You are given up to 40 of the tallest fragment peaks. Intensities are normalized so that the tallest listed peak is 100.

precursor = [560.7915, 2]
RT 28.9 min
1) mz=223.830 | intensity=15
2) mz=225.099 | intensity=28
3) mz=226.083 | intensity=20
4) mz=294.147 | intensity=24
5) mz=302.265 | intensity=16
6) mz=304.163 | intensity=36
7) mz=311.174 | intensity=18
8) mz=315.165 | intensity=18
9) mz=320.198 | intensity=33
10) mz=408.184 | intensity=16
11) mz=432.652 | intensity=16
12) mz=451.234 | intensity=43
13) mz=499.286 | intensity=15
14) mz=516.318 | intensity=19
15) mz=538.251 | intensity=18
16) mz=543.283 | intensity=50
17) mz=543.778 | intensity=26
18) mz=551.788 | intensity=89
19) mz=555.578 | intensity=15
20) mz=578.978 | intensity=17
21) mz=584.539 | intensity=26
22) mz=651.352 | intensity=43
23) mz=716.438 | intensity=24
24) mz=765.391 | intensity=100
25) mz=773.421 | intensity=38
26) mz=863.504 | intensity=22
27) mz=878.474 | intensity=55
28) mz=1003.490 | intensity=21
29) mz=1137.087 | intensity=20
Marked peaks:
| m/z | ion |
|---|---|
| 304.16 | y2 |
| 451.23 | y3 |
| 651.35 | y4 |
| 765.39 | y5 |
| 878.47 | y6 |
| 225.10 | b2-18 |
| 226.08 | b2-17 |
| 551.79 | prec-18^2 |
| 315.17 | int NK(+72.02) |
ID: QNINK(+72.02)FER - 90%
Mods: lactylation on K5 | Molecular formula: C48H77N15O16 | Calculated monoisotopic mass: 1119.5673 Da | Intensity explained: 49% | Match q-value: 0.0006 | Protein: Protein Wiz (WIZ, O95785) | Residues: 1530-1537 | Protein's organism: Homo sapiens | Stretches of unproven order: Q1-N2, E7-R8

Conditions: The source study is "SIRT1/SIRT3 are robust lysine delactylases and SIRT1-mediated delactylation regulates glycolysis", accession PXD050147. Organism of origin: Homo sapiens. The sample: strain: HepG2; material: cells; health: hepatoblastoma; genotype: SIRT1 knockout; extract: lysine lactylation peptide enrichment (pan anti-Kla). The proteins underwent trypsin digestion. For these measurements the instrument was Q Exactive HF and fragmentation was done by HCD.